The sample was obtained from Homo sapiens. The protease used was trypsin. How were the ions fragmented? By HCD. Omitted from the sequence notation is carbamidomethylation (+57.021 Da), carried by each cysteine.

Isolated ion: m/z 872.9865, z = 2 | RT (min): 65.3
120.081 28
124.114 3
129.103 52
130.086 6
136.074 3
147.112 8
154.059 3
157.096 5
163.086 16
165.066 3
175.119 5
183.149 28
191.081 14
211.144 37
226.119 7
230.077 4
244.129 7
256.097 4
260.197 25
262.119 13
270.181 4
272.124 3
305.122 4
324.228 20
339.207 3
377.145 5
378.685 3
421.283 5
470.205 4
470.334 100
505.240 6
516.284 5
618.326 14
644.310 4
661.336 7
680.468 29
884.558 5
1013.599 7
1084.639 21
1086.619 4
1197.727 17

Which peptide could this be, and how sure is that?
(carb)-FNDKLAEGFPLPLLK (confidence 99%)

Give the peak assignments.
m/z 120.081: immonium F
m/z 129.103: y1-H2O
m/z 130.086: y1-NH3
m/z 147.112: y1
m/z 163.086: a1
m/z 183.149: int(PL-CO)
m/z 191.081: b1
m/z 211.144: int(PL)
m/z 230.077: int(ND)
m/z 244.129: int(DK)
m/z 260.197: y2
m/z 305.122: b2
m/z 324.228: int(LPL)
m/z 470.334: y4
m/z 644.310: b5-NH3
m/z 661.336: b5
m/z 680.468: y6
m/z 884.558: y8
m/z 1013.599: y9
m/z 1084.639: y10
m/z 1197.727: y11